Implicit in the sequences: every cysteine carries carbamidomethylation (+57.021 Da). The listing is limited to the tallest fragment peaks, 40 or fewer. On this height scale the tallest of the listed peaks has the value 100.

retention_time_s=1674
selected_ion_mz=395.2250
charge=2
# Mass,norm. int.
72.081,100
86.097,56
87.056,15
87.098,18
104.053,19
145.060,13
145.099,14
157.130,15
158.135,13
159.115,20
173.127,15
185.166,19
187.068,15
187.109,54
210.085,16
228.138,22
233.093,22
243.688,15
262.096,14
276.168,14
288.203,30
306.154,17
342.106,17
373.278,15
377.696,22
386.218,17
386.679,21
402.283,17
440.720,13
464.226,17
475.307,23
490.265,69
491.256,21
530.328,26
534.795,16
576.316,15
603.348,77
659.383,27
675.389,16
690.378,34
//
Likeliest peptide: VSLDVTR (very likely)
Calculated mass: 788.4392 Da | Precursor error: -4.8 ppm | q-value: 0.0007 | Protein: Beta-fructofuranosidase, insoluble isoenzyme 1 (L484_019157, W9QUN2) | Location: 560-566 | Precursor neutral mass: 788.435 Da | Residues the ladder does not order: D4-V5, T6-R7
Fragment ions:
* 72.08 = imm V
* 86.10 = imm L/I
* 159.12 = a2
* 187.11 = b2
* 276.17 = y2
* 490.27 = y4
* 603.35 = y5
* 690.38 = y6

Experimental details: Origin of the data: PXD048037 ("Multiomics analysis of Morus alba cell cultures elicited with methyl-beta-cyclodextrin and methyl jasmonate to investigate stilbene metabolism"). Source organism: Morus alba. The sample: material: suspension culture cells; extract: total protein, phenol extraction, tryptic digest; time: 24 h. Enzyme: trypsin. Data were collected with CID fragmentation on 6550 iFunnel Q-TOF LC/MS.